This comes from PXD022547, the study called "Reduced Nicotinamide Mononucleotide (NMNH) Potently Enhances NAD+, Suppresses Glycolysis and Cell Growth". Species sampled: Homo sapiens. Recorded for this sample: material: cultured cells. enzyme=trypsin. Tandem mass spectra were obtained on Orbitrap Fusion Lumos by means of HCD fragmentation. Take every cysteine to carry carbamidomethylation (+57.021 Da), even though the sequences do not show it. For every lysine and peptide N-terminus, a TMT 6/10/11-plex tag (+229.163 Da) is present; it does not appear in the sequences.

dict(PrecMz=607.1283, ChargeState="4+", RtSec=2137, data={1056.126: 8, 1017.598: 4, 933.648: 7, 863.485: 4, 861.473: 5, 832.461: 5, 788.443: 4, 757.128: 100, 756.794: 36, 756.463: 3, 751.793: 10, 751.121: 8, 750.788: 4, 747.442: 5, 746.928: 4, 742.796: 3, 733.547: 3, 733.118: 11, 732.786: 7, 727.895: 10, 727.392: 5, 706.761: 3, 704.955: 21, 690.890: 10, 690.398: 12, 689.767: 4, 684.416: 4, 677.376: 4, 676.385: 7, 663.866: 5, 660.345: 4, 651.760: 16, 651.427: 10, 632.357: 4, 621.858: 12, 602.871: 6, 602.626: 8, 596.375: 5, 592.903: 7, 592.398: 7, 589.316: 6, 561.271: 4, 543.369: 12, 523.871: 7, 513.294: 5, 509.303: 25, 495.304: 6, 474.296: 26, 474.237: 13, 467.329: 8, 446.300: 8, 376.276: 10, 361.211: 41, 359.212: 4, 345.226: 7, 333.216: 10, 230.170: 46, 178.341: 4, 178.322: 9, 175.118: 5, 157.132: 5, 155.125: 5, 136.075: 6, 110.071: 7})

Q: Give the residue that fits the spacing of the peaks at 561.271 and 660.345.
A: Taking the difference yields 99.074, in agreement with valine (V), residue mass 99.068.

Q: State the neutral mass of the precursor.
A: Neutral mass: 2424.484 Da; formula: (m/z − 1.00728) × 4.

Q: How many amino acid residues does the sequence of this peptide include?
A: Peptide length = 14 residues.

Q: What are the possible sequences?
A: EDSVKPGAHLTVKK
Conf.: secure

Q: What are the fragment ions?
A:
* 230.170 = intact tag
* 509.303 = b5++
* 704.955 = y9++
* 651.760 = y12+++ isotope
* 474.237 = b2
* 690.398 = b9++
* 621.858 = b8++
* 376.276 = y1
* 651.427 = y12+++
* 602.626 = parent-H2O++++
* 467.329 = y4++
* 933.648 = y4
* 523.871 = y5++
* 592.903 = y6++ isotope
* 110.071 = immonium H
* 592.398 = y6++
* 602.871 = parent-NH3++++
* 561.271 = b3
* 689.767 = y13+++
* 746.928 = b10++
* 1017.598 = b5
* 788.443 = b11-H2O++
* 660.345 = b4
* 359.212 = b1